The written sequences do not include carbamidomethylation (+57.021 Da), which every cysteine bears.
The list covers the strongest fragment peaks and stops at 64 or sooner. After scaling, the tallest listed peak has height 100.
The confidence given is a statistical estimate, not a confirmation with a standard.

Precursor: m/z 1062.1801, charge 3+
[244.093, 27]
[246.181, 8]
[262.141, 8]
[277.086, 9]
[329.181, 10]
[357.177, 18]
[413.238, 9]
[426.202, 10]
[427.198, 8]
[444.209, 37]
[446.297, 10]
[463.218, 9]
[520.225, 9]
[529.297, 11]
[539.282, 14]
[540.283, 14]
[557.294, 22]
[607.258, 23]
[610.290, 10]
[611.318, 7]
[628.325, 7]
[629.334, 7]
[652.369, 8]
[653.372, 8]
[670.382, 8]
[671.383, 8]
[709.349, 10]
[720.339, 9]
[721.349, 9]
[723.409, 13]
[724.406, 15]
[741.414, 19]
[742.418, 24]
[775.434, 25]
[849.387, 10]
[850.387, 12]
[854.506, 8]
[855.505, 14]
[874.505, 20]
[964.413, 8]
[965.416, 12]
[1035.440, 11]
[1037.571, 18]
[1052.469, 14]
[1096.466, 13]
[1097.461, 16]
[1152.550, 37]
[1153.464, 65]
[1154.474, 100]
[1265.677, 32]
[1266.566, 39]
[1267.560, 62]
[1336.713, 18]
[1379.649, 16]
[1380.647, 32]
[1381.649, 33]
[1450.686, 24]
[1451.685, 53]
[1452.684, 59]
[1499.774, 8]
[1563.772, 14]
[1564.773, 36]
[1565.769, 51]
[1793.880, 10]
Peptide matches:
1. ALYDFVDNNPFIEM(+15.99)YAIDYVNNTSIVK	0.90
Monoisotopic mass: 3183.5111 Da | Error: +2.3 ppm | Matched intensity: 15% | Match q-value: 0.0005 | Protein match: GM14349p (anon-WO0153538.36, Q9VAC1) | Residues: 315-341 | Taxon: Drosophila melanogaster
Peak annotations: 246.181 y2, 446.297 y4, 775.434 y7, 874.505 y8, 1037.571 y9, 1265.677 y11, 1336.713 y12, 1499.774 y13, 463.218 b4, 610.290 b5, 709.349 b6, 1052.469 b9, 1035.440 b9-NH3

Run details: Organism: Drosophila melanogaster. The peptides result from digestion with trypsin. The fragmentation method was HCD, and the measurements were made on Q Exactive HF.